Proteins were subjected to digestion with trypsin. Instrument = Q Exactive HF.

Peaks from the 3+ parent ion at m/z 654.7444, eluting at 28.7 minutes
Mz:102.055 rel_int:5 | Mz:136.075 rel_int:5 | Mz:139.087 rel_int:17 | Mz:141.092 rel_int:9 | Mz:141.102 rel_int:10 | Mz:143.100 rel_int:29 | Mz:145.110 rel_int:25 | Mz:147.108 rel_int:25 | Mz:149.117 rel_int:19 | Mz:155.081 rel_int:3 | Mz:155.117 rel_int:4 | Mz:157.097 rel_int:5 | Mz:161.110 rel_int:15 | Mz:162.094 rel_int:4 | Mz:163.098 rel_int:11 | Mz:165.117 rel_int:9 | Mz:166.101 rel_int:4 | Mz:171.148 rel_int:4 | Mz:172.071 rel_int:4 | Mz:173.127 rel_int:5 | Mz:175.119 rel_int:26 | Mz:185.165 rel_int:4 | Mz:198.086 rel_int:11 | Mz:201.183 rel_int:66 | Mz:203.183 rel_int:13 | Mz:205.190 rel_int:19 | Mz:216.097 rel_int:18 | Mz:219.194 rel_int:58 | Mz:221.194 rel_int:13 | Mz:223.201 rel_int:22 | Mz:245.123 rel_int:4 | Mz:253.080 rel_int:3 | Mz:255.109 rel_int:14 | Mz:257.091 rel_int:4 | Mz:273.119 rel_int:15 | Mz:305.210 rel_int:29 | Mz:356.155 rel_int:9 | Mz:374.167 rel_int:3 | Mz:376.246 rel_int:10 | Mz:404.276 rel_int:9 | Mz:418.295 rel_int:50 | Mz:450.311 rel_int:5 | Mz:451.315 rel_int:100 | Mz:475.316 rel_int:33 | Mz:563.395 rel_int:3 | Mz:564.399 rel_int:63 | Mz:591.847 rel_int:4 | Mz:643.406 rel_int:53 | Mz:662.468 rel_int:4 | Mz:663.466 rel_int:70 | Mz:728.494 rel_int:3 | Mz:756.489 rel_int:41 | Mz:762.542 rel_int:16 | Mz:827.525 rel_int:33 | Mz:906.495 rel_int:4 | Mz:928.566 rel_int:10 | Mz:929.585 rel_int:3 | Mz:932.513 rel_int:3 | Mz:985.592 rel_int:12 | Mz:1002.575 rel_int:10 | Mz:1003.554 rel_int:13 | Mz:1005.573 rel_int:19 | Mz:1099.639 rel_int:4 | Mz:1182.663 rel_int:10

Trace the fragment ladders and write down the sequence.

The precursor has m/z 654.7444 and charge 3+, which gives a neutral mass of 1961.211 Da.

Beginning at water plus a proton (19.018), read the y ions from the C-terminus:
y1 451.315: +432.297 = K(+304.21)
y2 564.399: +113.084 = L/I
y3 663.466: +99.067 = V
y4 762.542: +99.076 = V
Delta mass, final y ion to intact peptide (MH+): 1199.68 = an unread stretch

b series, reading in from the N-terminus, initial value a proton (1.007):
b1 418.295: +417.288 = L/I with the terminal +304.21
b2 475.316: +57.021 = G
b4 643.406: +168.090 = a gap (could be A + P, in either order)
b5 756.489: +113.083 = L/I
b6 827.525: +71.036 = A
b7 928.566: +101.041 = T
b8 985.592: +57.026 = G
b9 1099.639: +114.047 = N

Joining the ladders at b 1099.639 and y 762.542: 101.04 = T

Reading, N- to C-terminus: (+304.21)-LG[gap 168.090]LATGNTVVLK(+304.21) (unresolved stretches are given as masses). Read L as L or I.

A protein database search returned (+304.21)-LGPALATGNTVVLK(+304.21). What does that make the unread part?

168.090 Da is PA, whose residues add up to 168.090.
The whole peptide comes to 1961.213 Da, against 1961.211 measured.

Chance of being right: 99%
Fragment annotation: 451.315 [y1], 663.466 [y3], 564.399 [y2], 643.406 [b4], 418.295 [b1], 756.489 [b5], 827.525 [b6], 475.316 [b2], 305.210 [whole tag], 216.097 [internal-NT], 762.542 [y4], 273.119 [internal-TGN], 255.109 [internal-TGN-18], 985.592 [b8], 198.086 [internal-NT-18], 928.566 [b7], 1182.663 [b10-18], 172.071 [internal-GN], 1099.639 [b9], 728.494 [a5], 374.167 [internal-TGNT], 155.081 [internal-GP]